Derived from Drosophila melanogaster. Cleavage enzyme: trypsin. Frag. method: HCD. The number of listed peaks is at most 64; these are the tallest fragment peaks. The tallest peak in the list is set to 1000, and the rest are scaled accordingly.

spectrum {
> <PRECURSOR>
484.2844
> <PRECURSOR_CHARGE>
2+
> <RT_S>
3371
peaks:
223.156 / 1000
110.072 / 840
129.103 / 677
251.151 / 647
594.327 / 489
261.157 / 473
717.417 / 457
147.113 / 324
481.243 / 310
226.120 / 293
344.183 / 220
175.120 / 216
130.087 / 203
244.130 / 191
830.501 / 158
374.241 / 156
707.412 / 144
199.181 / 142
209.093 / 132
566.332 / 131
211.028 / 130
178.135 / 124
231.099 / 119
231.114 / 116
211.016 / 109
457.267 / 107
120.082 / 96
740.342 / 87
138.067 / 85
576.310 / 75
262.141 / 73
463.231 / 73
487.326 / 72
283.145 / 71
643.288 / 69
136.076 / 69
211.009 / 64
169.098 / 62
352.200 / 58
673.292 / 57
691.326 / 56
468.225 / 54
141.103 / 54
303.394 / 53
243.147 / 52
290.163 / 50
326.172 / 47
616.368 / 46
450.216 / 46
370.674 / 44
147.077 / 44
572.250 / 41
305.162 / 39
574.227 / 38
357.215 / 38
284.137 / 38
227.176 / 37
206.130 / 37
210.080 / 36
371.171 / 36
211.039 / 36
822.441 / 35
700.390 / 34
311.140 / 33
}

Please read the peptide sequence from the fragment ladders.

Precursor: m/z 484.2844; charge: 2+; neutral mass: 966.554 Da.

y series, read from the C-terminus, starting from water plus a proton (19.018):
y1 147.113: +128.095 = K
y2 261.157: +114.044 = N
y3 374.241: +113.084 = L/I
y4 487.326: +113.085 = L/I
y5 616.368: +129.042 = E
y6 717.417: +101.049 = T
y7 830.501: +113.084 = L/I
The whole peptide (MH+) lies 137.06 above the last y ion, matching H

b series read N-terminus first; origin at a proton (1.007):
b2 251.151: +250.144 = a gap (could be H + L/I, in either order)
b3 352.200: +101.049 = T
b4 481.243: +129.043 = E
b5 594.327: +113.084 = L/I
b6 707.412: +113.085 = L/I
Going from the last b ion to the whole peptide (MH+ minus water): 242.14 = a gap (could be E + L/I, or K + N, in either order)

Assigned peptide HITEIINK, theoretical mass 966.550 Da. The ladders do not distinguish L from I.

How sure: 99%
Annotated peaks:
mz,ion
110.072,imm H
129.103,y1-H2O
130.087,y1-NH3
147.113,y1
199.181,int. II-CO
223.156,a2
227.176,int. II
231.099,int. TE
243.147,y2-H2O
244.130,y2-NH3
251.151,b2
261.157,y2
326.172,int. ITE-H2O
344.183,int. ITE
352.200,b3
357.215,y3-NH3
374.241,y3
457.267,int. ITEI
463.231,b4-H2O
481.243,b4
487.326,y4
566.332,a5
576.310,b5-H2O
594.327,b5
616.368,y5
700.390,y6-NH3
707.412,b6
717.417,y6
830.501,y7